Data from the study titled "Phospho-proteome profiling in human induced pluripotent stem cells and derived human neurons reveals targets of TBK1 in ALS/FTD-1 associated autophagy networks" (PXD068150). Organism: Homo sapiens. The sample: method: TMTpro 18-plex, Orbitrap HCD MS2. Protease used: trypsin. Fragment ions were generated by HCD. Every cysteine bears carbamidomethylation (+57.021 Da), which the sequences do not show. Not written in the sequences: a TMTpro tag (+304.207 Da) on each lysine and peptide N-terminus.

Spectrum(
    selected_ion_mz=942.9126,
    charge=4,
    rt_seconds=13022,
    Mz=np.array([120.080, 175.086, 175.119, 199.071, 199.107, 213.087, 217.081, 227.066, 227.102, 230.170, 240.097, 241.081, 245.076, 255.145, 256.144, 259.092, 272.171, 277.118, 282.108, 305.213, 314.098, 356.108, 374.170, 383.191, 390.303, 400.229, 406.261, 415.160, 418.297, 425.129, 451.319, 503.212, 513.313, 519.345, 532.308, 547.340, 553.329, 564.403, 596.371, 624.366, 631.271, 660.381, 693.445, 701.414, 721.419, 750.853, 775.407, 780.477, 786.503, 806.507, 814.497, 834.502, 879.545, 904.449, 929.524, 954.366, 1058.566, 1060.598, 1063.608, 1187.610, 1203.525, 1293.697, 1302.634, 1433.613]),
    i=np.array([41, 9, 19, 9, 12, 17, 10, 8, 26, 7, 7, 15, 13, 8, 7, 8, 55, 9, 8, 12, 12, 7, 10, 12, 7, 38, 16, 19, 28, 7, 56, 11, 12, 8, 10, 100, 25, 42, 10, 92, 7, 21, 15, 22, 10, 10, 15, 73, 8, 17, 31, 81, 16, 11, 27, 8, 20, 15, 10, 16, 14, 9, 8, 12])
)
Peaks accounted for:
| m/z | ion |
|---|---|
| 175.12 | y1 |
| 272.17 | y2 |
| 400.23 | y3 |
| 513.31 | y4 |
| 660.38 | y5 |
| 775.41 | y6 |
| 904.45 | y7 |
| 406.26 | b1 |
| 553.33 | b2 |
| 624.37 | b3 |
| 721.42 | b4 |
| 834.50 | b5 |
| 1060.60 | b7 |
| 255.15 | y2-NH3 |
| 1203.53 | y10-H3PO4 |
| 1433.61 | y12-H3PO4 |
| 596.37 | a3 |
| 806.51 | a5 |
| 374.17 | internal PEF |
| 503.21 | internal PEFE |
| 631.27 | internal PEFEQ |
| 120.08 | immonium F |
| 305.21 | cleaved tag |
Interpretation: TFAPLPEFEQEEDDGEVTEDS(+79.97)DEDFIQPR 0.95
Modified residues: phosphorylation on S21
Calculated monoisotopic mass: 3767.6212 Da
Intensity explained: 42%
Backbone bonds with an ion: 13 of 28
Protein's organism: Homo sapiens
Measured neutral mass: 3767.621 Da